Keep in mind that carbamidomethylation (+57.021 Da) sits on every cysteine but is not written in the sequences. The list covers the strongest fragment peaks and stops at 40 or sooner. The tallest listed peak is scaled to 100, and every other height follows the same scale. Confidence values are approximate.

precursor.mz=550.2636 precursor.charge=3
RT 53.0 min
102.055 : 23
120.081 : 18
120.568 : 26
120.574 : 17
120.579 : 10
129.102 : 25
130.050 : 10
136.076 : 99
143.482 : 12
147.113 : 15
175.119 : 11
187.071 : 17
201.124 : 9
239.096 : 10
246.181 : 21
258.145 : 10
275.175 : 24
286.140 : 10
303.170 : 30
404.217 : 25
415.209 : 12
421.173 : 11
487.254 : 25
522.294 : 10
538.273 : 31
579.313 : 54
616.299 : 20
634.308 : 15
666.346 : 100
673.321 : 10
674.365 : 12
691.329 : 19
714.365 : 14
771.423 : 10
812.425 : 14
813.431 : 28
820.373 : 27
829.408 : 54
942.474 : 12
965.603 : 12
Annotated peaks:
147.11  y1 +K
246.18  y2 +V
522.29  y4 +FE
579.31  y5 +G
666.35  y6 +S
829.41  y7 +Y
415.21  y7 2+
303.17  b2 +(+26.02)-YL
404.22  b3 +T
634.31  b5 +TE
691.33  b6 +G
820.37  b7 +E
129.10  y1-H2O
487.25  b4-H2O
616.30  b5-H2O
673.32  b6-H2O
275.18  a2
187.07  internal EG
421.17  internal SGFE
102.06  immonium E
120.08  immonium F
136.08  immonium Y
Best hit: (+26.02)-YLTTEGEYSGFEVK (prob. 90%)
Modifications: an acetaldehyde adduct on the N-terminus; Calculated mass: 1647.7668 Da; Precursor mass error: +1.3 ppm; Share of listed intensity explained: 72%; Backbone bonds with an ion: 10 of 13; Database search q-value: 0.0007; Measured neutral mass: 1647.769 Da

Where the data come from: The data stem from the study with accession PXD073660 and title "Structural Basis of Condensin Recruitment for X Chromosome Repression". Species of origin: Caenorhabditis elegans. Sample conditions: treatment: BS3 cross-linking; dose: 0.5 mM BS3; extract: in-gel trypsin digest of cross-linked bands. Protease for the digest: trypsin. The mass spectrometer was Orbitrap Ascend.